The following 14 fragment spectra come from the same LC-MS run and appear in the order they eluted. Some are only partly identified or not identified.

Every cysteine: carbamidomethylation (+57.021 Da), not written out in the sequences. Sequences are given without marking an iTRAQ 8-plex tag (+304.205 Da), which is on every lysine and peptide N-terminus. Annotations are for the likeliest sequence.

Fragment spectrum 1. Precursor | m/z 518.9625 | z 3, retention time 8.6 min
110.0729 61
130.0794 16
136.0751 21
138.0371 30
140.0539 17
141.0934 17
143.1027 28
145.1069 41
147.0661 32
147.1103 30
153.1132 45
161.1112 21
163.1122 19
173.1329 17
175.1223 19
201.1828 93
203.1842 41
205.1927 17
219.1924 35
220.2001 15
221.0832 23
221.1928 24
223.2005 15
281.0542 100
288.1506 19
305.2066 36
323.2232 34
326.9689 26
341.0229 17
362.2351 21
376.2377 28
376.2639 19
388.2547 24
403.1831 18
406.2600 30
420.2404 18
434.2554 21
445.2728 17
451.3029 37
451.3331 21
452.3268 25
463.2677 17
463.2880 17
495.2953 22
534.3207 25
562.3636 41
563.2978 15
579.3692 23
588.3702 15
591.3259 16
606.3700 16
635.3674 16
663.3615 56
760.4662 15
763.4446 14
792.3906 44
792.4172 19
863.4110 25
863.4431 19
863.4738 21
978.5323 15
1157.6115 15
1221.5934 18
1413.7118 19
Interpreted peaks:
579.37 y2+
463.29 b2+
534.32 b3+
663.36 b4+
792.42 b5+
863.44 b6+
445.27 b2-H2O+
635.37 a4+
Peptide candidates:
- ASAEEAIQK: 0.70
- other: 0.30

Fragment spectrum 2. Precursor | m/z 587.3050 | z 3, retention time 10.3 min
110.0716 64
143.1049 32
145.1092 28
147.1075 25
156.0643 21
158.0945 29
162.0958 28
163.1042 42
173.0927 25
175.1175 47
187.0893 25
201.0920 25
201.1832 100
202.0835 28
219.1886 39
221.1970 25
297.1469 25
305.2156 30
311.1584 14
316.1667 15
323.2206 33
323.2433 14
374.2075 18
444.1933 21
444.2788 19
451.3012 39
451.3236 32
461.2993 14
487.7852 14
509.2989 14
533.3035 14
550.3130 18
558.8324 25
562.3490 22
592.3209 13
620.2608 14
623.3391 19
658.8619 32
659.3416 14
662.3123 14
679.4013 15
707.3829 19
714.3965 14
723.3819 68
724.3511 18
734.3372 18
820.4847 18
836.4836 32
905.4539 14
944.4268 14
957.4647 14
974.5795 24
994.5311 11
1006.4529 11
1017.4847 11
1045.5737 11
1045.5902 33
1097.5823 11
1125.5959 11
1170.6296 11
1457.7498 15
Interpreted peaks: none
Peptide candidates: no confident match

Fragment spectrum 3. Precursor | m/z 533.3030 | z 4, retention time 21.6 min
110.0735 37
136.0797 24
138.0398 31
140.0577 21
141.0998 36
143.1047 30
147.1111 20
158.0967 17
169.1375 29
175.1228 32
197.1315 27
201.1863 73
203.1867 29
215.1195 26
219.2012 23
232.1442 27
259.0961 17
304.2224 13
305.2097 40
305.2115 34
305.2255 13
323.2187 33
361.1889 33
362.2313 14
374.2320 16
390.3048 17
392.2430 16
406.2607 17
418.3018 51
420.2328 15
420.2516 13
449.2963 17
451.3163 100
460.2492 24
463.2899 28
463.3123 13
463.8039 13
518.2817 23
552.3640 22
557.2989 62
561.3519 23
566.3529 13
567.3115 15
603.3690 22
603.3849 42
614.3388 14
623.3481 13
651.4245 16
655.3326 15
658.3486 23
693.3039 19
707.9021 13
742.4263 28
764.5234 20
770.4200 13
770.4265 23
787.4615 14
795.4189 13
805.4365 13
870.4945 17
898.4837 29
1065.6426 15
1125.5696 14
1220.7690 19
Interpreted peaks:
451.32 y1+
552.36 y2+
651.42 y3+
764.52 y4+
707.90 y10++
418.30 b1+
603.37 b3+
870.49 b6-H2O+
390.30 a1+
110.07 imm(H)
305.21 whole tag
Peptide candidates:
- LANIDGVNQHLVTK: 0.60
- other: 0.40

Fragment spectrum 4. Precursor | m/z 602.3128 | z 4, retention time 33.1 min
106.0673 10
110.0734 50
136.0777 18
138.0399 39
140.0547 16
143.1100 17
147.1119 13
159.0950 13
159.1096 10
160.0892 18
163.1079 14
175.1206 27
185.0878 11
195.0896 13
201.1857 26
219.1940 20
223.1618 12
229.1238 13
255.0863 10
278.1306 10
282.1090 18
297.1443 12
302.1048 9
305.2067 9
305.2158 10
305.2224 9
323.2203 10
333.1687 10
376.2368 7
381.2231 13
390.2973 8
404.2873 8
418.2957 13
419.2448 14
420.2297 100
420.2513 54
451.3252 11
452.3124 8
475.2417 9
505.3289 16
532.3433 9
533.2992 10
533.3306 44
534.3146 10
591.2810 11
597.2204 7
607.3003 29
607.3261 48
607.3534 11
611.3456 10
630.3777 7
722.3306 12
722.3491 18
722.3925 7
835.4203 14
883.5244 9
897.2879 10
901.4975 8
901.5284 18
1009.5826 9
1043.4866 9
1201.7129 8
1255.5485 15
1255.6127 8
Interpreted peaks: none
Peptide candidates: no confident match

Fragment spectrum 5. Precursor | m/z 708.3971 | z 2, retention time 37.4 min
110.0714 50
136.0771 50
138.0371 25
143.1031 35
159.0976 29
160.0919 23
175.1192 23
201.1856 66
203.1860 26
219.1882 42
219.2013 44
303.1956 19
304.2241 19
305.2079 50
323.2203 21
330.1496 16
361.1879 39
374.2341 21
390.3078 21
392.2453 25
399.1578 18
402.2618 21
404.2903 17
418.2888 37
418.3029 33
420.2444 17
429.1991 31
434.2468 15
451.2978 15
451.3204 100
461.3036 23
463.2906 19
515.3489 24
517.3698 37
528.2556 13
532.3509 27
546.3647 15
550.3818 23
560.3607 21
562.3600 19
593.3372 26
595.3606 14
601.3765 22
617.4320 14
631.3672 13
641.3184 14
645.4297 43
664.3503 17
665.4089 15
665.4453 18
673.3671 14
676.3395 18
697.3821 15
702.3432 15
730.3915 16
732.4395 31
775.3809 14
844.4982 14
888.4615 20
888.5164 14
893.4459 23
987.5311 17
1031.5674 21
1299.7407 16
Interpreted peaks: none
Peptide candidates: none found

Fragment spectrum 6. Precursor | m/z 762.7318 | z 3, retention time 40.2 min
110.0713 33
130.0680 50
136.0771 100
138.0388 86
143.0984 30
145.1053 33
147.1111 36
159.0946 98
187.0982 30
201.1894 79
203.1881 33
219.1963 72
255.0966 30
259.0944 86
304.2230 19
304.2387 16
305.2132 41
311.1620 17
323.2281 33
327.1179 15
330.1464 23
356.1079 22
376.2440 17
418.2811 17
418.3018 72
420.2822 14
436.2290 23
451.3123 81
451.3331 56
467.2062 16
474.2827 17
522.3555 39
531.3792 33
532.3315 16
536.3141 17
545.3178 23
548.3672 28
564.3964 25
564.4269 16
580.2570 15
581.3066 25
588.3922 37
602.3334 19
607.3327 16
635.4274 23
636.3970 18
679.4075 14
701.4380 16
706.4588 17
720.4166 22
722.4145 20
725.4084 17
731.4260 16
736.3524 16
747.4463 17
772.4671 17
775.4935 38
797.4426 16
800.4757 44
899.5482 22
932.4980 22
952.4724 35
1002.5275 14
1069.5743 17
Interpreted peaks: none
Peptide candidates: no confident match

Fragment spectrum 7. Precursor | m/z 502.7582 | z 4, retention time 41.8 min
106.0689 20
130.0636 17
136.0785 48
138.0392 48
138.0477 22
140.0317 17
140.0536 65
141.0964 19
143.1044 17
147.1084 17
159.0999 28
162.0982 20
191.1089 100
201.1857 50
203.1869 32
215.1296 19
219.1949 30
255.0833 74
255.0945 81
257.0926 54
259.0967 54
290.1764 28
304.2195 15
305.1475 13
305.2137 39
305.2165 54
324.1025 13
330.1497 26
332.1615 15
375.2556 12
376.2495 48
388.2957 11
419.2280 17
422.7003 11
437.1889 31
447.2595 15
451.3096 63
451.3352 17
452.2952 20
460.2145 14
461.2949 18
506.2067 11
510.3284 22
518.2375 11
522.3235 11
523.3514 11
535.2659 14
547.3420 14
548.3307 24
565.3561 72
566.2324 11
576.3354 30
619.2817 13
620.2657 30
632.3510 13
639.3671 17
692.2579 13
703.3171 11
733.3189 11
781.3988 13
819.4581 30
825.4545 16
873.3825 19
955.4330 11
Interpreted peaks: none
Peptide candidates: no reliable match

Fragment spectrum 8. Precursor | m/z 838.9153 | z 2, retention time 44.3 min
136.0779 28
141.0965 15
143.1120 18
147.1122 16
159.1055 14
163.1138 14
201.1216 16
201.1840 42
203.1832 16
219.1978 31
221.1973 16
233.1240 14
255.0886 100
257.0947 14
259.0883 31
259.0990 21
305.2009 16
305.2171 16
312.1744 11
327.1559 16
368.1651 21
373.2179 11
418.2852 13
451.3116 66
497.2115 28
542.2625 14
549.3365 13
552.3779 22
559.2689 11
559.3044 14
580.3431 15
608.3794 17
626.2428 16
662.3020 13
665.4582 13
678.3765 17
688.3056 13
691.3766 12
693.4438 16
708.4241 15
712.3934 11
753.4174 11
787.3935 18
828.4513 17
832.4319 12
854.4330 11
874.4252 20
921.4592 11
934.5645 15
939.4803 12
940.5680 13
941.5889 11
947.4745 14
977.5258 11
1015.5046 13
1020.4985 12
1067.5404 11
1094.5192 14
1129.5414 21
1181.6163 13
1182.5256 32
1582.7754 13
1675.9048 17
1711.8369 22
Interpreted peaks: none
Peptide candidates: no peptide assigned

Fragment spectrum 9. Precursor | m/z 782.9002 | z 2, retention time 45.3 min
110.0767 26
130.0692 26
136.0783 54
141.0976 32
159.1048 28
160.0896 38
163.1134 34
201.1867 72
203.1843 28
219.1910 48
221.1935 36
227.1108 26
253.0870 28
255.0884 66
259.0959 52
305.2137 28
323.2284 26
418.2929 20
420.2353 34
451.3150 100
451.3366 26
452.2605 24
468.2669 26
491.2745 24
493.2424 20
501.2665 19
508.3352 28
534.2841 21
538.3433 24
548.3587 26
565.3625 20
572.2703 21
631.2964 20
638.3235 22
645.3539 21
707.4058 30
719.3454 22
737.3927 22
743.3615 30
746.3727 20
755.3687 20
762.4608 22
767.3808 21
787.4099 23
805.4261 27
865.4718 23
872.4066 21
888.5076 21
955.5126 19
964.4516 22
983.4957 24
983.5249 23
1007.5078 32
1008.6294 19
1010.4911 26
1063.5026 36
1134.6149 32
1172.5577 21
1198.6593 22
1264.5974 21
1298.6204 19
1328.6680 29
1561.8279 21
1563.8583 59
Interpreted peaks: none
Peptide candidates: unknown

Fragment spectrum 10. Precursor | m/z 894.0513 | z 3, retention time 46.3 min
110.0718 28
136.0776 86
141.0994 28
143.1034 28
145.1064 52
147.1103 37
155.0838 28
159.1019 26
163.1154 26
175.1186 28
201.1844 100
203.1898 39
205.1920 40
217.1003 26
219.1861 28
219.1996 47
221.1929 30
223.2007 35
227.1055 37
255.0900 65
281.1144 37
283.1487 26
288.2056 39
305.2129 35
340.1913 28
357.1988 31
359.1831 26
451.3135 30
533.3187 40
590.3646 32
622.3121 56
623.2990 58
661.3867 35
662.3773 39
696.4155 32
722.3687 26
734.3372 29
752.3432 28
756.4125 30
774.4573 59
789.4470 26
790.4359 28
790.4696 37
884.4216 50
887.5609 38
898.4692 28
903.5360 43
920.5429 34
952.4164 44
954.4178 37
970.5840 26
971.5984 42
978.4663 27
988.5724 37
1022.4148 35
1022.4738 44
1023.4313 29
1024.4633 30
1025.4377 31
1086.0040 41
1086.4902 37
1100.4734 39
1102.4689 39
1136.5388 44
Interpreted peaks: none
Peptide candidates: unidentified

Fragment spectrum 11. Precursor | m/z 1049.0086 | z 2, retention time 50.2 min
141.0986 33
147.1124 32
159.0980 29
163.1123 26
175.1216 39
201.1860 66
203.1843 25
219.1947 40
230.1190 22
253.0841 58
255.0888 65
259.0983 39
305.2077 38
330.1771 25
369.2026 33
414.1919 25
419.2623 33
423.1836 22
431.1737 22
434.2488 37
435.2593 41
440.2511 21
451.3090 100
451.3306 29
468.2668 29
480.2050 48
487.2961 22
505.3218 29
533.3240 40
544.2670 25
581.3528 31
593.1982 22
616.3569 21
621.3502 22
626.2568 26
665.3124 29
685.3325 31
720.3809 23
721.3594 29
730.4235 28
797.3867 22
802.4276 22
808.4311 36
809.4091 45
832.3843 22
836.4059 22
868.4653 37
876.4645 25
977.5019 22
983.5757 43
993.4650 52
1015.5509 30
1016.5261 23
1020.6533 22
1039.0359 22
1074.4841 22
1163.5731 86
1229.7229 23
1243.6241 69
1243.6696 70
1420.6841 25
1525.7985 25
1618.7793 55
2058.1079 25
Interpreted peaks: none
Peptide candidates: unassigned

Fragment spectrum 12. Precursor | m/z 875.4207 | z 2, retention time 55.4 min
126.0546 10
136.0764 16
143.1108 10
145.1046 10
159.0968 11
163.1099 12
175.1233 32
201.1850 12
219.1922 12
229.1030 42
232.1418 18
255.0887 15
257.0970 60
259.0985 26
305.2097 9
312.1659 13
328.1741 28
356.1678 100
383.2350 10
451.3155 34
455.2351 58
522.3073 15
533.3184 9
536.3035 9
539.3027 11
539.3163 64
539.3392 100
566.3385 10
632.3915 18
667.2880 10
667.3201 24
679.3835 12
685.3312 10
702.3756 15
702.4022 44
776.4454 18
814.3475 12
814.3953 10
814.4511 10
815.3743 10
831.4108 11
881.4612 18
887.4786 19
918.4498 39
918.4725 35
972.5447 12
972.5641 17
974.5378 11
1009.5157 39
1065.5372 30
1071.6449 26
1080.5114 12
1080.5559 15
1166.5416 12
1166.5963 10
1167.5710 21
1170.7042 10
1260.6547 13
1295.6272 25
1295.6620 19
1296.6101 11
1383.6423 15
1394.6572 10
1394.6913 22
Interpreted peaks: none
Peptide candidates: none found

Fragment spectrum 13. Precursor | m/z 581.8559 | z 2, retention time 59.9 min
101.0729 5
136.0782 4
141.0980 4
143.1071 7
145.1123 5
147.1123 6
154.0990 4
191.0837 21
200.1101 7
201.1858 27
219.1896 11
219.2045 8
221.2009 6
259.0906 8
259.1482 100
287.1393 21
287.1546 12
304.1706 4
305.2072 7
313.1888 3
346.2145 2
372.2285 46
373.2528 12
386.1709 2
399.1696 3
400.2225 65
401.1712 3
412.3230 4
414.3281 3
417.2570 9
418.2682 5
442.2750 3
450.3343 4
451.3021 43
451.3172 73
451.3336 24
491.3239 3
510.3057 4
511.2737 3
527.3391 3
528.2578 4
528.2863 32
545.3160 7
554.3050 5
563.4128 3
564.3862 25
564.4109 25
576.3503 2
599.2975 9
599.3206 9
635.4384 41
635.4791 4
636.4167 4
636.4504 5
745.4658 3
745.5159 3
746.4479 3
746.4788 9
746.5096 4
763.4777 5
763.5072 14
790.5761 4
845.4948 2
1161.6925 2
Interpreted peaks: none
Peptide candidates: no reliable match

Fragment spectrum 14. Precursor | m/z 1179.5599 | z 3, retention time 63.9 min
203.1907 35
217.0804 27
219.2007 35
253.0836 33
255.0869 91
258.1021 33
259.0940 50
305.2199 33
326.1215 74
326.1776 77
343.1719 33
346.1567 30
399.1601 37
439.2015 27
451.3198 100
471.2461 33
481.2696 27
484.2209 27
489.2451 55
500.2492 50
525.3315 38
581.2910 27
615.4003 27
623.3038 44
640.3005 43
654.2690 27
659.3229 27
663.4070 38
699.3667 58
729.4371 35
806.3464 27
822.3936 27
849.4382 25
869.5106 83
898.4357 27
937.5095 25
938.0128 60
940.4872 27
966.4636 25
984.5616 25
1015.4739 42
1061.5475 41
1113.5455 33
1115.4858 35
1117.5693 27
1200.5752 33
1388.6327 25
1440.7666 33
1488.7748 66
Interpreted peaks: none
Peptide candidates: unassigned

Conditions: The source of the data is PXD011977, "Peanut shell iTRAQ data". Sample species: Arachis hypogaea. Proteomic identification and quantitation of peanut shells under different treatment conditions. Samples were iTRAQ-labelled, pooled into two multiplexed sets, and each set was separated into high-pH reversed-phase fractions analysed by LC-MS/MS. Sample details: run type: fraction series; material: shell; extract: high-pH reversed-phase peptide fraction; itraq channels: mixed treatment conditions. Digest: trypsin. Spectrometer: TripleTOF 5600.